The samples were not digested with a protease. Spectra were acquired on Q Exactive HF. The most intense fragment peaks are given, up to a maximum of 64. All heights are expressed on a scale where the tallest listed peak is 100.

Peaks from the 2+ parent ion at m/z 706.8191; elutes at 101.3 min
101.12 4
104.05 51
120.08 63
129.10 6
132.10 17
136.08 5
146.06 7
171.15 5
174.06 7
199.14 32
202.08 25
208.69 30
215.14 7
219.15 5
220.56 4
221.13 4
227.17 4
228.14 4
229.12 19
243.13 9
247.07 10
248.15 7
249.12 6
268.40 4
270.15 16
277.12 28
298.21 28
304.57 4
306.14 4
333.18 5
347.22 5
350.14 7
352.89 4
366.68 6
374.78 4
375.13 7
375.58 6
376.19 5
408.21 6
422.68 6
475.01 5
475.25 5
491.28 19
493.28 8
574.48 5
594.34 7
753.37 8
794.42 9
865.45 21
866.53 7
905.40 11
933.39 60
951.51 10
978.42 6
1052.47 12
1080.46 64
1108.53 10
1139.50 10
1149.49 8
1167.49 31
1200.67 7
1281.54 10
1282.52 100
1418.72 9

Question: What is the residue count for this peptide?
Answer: A total of 12 residues.

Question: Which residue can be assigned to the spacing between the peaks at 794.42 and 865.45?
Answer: The interval measures 71.03 and matches alanine (A), residue mass 71.04.

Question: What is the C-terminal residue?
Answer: L/I = leucine or isoleucine.

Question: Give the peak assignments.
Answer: y1+ +L = 132.10; y3+ +SN = 333.18; y7+ = 794.42; y8+ +A = 865.45; y10+ +DQ = 1108.53; b1+ +[+42.0106]-M = 174.06; b8+ = 933.39; b9+ +F = 1080.46; b10+ +S = 1167.49; b11+ +N = 1281.54; y2-H2O+ = 228.14; y2-NH3+ = 229.12; b7-H2O++ = 422.68; b10-H2O+ = 1149.49; a1+ = 146.06; a8+ = 905.40; a9+ = 1052.47; a10+ = 1139.50; internal SN = 202.08; internal MD = 247.07; internal SAF = 306.14; internal MDQ = 375.13; M immonium = 104.05; F immonium = 120.08

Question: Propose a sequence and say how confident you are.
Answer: [+42.0106]-MMDQARSAFSNL (confidence 99%)

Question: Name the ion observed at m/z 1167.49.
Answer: m/z 1167.49 is assigned as b10+, that is, the first 10 residues (MMDQARSAFS), charge 1+.

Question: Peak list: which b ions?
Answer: b1, b8, b9, b10 and b11.